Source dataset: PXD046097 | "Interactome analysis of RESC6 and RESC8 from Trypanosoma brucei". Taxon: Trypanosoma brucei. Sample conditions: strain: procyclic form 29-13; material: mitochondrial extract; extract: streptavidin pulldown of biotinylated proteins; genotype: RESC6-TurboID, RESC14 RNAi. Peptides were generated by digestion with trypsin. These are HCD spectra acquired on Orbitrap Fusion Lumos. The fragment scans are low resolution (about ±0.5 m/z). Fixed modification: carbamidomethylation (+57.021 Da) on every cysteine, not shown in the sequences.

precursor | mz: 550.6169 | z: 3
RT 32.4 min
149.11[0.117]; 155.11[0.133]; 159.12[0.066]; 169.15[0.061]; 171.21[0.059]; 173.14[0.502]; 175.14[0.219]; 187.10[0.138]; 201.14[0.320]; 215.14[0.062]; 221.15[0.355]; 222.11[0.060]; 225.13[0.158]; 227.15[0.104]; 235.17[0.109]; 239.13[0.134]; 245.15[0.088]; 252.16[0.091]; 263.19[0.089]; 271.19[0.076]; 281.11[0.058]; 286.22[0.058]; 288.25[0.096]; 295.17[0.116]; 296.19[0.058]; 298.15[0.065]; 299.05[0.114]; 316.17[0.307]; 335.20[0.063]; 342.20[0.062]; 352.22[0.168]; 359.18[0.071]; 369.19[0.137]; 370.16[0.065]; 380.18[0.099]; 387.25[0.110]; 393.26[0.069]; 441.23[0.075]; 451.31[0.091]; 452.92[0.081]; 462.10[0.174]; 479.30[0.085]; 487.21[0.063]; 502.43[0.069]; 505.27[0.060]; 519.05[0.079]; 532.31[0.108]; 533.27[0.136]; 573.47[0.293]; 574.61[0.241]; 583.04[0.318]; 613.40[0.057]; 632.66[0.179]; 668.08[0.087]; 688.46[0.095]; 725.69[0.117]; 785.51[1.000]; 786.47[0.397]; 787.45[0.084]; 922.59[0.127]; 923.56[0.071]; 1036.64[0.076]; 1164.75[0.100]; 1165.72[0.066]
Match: AEDAVGANHPDATIIR
Confidence in the match: near certain, 99%
Modifications: none
Backbone bonds with an ion: 12 of 15
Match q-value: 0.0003
Order not fixed by the main ion series: A1-E2, G6-A7, T13-I14
Peak assignments: y1 at 175.14 | y2 at 288.25 | y4 at 502.43 | y5 at 573.47 | y6 at 688.46 | y7 at 785.51 | y7++ at 393.26 | y8 at 922.59 | y8++ at 462.10 | y9 at 1036.64 | y9++ at 519.05 | y11 at 1164.75 | y11++ at 583.04 | y12++ at 632.66 | y13++ at 668.08 | y14++ at 725.69 | b2 at 201.14 | b3 at 316.17 | b4 at 387.25 | y2-NH3 at 271.19 | y8-H2O++ at 452.92 | b3-H2O at 298.15 | b4-H2O at 369.19 | a2 at 173.14 | a4 at 359.18 | y7 isotope at 786.47 | y8 isotope at 923.56 | y11 isotope at 1165.72